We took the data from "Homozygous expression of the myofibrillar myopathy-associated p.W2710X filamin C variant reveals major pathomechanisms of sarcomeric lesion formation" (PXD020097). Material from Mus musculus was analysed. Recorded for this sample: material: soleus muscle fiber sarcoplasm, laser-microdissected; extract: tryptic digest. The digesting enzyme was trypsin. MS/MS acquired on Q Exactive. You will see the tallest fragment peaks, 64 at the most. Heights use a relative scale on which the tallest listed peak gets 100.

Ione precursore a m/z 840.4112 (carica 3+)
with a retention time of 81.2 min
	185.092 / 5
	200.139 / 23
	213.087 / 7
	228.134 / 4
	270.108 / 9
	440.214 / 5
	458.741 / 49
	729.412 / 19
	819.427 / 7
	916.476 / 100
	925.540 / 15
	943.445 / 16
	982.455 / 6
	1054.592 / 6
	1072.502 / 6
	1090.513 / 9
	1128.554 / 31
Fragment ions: internal PD-CO (185.092); a2+ (200.139); internal PD (213.087); b2+ (228.134); b4-H2O+ (440.214); y8++ (458.741); y7+ (819.427); y8+ (916.476); b8+ (943.445); b9-H2O+ (1072.502); b9+ (1090.513); y10+ (1128.554)
Interpretation: (cam)-GLTEQQTQFTSLPDPPEVEFAK
Confidence: low, 40%
Measured neutral mass: 2518.212 Da